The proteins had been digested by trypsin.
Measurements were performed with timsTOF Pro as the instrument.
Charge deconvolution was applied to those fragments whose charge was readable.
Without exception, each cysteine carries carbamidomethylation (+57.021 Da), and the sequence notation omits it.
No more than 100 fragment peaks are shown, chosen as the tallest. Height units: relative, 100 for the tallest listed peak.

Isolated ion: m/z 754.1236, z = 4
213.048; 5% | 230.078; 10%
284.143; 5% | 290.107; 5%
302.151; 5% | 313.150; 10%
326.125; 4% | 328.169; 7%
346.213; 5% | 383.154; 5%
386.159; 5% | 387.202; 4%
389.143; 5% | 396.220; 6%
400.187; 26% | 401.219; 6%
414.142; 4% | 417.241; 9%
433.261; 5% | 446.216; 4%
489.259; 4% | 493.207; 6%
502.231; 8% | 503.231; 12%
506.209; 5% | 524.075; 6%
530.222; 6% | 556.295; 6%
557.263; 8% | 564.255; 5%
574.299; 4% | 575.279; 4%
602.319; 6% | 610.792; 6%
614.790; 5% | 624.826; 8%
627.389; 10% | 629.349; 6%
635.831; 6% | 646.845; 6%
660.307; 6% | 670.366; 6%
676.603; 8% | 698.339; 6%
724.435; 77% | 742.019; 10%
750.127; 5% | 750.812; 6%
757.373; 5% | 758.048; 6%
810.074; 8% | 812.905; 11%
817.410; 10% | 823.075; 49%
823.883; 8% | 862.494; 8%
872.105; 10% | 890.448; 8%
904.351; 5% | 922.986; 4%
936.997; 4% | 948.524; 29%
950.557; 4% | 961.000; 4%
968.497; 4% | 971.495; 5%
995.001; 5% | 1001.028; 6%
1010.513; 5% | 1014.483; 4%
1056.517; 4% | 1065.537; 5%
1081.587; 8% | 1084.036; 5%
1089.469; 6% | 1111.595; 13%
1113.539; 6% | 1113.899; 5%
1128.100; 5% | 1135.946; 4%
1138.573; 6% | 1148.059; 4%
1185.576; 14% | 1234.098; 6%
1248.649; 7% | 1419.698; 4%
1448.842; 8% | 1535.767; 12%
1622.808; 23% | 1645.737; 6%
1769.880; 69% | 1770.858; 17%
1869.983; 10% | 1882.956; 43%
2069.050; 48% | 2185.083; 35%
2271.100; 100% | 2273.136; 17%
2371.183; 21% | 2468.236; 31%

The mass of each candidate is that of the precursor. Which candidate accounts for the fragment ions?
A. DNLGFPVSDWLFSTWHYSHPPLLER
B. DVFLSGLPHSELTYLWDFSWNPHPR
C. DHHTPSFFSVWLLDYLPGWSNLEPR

DNLGFPVSDWLFSTWHYSHPPLLER, listed as A. Matches (b and y ions) = 20 for A, 0 for B and 1 for C.

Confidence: secure
Ions assigned: 2271.100 (y18+), 724.435 (y6+), 1769.880 (y14+), 823.075 (y20+++), 2069.050 (y16+), 1882.956 (y15+), 948.524 (y8+), 400.187 (b4+), 1622.808 (y13+), 1185.576 (y19++), 1111.595 (y9+), 1535.767 (y12+), 230.078 (b2+), 627.389 (y5+), 872.105 (y21+++), 417.241 (y3+), 624.826 (y10++), 502.231 (internal-SDWL), 1248.649 (y10+), 401.219 (internal-GFPV), 1234.098 (y20++), 530.222 (b5-NH3+), 556.295 (y9++), 389.143 (internal-SDW), 213.048 (b2-NH3+), 1084.036 (y17-NH3++), 302.151 (internal-GFP), 383.154 (b4-NH3+)